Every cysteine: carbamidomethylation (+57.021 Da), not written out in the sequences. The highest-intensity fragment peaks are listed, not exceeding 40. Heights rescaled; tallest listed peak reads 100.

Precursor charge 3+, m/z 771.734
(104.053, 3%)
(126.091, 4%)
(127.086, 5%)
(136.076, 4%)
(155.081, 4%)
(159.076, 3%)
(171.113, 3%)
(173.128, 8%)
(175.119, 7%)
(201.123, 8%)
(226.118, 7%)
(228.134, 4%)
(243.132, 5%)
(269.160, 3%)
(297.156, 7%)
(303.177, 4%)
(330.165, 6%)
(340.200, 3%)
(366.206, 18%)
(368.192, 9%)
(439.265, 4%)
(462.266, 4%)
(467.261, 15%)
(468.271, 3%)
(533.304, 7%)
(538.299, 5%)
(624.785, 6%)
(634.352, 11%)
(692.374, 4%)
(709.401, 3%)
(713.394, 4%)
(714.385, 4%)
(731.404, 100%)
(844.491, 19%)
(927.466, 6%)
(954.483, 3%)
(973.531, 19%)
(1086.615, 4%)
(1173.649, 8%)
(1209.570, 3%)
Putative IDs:
- GPAAAVAK(+27.99)NM(+15.99)NASLELPTATSVR (highly likely, 90%)
Chemical formula: C97H165N29O34S
Explained intensity: 90%
Cleavages seen: 15 of 22
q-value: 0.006
Marked peaks:
- immonium M, 104.053
- a2, 127.086
- b2, 155.081
- internal AS, 159.076
- internal AV, 171.113
- internal SL-CO, 173.128
- y1, 175.119
- internal SL, 201.123
- b3, 226.118
- internal AK(+27.99), 228.134
- internal LE, 243.132
- a4, 269.160
- b4, 297.156
- internal SLE, 330.165
- a5, 340.200
- y7^2+, 366.206
- b5, 368.192
- a6, 439.265
- y4, 462.266
- b6, 467.261
- y5, 533.304
- b7, 538.299
- y6, 634.352
- y7-H2O, 713.394
- y7-NH3, 714.385
- y7, 731.404
- y8, 844.491
- y9, 973.531
- y10, 1086.615
- y11, 1173.649
- b13-H2O, 1209.570

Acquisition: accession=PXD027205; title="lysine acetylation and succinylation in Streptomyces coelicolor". The origin of the sample is Streptomyces coelicolor. Conditions of this sample: strain: M145; material: mycelium cells; medium: TSB with 50 mM glucose; time: log phase, 2 days. The proteins were cleaved with trypsin. Setup: Q Exactive HF-X, HCD.